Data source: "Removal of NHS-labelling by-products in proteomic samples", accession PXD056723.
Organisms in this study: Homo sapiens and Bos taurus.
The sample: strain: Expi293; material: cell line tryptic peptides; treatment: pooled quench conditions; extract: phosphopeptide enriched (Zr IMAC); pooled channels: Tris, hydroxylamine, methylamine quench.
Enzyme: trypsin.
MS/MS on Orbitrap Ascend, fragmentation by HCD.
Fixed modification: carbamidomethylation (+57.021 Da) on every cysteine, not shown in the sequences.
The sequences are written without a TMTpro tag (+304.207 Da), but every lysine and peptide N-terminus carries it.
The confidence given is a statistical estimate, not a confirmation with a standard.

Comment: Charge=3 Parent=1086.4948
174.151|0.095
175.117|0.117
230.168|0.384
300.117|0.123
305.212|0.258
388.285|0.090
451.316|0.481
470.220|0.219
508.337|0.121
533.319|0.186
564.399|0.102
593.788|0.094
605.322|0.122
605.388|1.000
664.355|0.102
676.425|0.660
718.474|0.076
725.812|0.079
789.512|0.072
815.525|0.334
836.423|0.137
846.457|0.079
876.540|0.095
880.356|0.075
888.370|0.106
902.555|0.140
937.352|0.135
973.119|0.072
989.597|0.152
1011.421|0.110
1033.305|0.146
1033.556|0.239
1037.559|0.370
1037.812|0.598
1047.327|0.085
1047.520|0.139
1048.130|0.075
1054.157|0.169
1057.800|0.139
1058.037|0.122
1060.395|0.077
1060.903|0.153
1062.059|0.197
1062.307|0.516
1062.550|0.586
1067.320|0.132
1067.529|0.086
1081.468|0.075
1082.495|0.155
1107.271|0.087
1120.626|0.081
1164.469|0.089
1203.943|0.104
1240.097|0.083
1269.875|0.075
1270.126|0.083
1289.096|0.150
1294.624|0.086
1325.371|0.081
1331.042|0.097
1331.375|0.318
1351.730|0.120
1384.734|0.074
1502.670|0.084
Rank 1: LDSSEMDHS(ph)ENEDYTMSSPLPGK (fairly confident, 90%)
Modified residues: phosphorylation on S9 | Theoretical neutral mass: 3256.4438 Da | Precursor mass error: +5.7 ppm | Explained intensity: 31% | Bonds covered: 11 of 22 | Measured neutral mass: 3256.463 Da
What each peak is:
451.32,y1
508.34,y2
605.39,y3
718.47,y4
815.53,y5
902.56,y6
1120.63,y8
1384.73,y10
533.32,b2
836.42,b5
1082.50,b7
937.35,b13 2+
888.37,b13-H3PO4 2+
1060.40,b15-H2O 2+
305.21,whole tag
1060.90,b15-H2O 2+ isotope